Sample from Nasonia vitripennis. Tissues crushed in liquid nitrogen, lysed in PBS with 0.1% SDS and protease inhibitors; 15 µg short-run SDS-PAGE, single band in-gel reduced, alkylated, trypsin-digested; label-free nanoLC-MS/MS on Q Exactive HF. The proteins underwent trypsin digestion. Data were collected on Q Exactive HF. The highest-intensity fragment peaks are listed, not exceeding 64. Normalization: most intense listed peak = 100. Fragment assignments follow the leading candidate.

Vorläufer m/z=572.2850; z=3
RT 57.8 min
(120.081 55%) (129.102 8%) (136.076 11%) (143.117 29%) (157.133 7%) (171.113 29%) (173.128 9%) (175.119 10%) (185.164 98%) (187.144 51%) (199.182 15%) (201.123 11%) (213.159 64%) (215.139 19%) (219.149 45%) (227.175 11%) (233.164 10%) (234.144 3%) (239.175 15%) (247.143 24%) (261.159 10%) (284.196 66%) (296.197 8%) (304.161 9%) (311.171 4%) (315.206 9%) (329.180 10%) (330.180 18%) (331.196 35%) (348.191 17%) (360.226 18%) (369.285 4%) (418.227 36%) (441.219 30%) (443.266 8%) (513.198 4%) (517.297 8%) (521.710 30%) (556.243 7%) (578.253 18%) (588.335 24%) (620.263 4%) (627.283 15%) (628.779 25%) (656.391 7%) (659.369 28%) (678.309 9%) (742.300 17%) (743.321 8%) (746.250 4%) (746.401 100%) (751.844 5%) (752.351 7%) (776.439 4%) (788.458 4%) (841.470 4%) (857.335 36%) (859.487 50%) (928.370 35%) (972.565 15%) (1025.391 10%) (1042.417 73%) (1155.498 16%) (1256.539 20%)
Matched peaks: y1 175.119, y2 304.161, y3 441.219, y4 556.243, y5 627.283, y6 742.300, y7 857.335, y8 928.370, y9 1042.417, y9(2+) 521.710, y10 1155.498, y10(2+) 578.253, y11 1256.539, y11(2+) 628.779, y12(2+) 678.309, y13(2+) 751.844, b2 213.159, b3 360.226, y9-NH3 1025.391, y9-NH3(2+) 513.198, y11-NH3(2+) 620.263, b8-NH3 841.470, a2 185.164, internal-VT-CO 173.128, internal-TI-CO 187.144, internal-VT 201.123, internal-TI 215.139, internal-FV-CO 219.149, internal-LF-CO 233.164, internal-FV 247.143, internal-LF 261.159, internal-TIN-H2O 311.171, internal-TIN 329.180, internal-FVT-H2O 330.180, internal-FVT 348.191, imm F 120.081, y13(2+)+i 752.351
Proposed sequence: VLFVTINADDADHER
How sure: 99%
Could also be: none in contention
Molecular formula: C74H115N21O26
Theoretical neutral mass: 1713.8322 Da
Intensity explained: 61%
Backbone bonds with an ion: 13 of 14
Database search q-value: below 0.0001
Source protein: Protein disulfide-isomerase (100121753, A0A7M7G6G1)
Precursor neutral mass: 1713.833 Da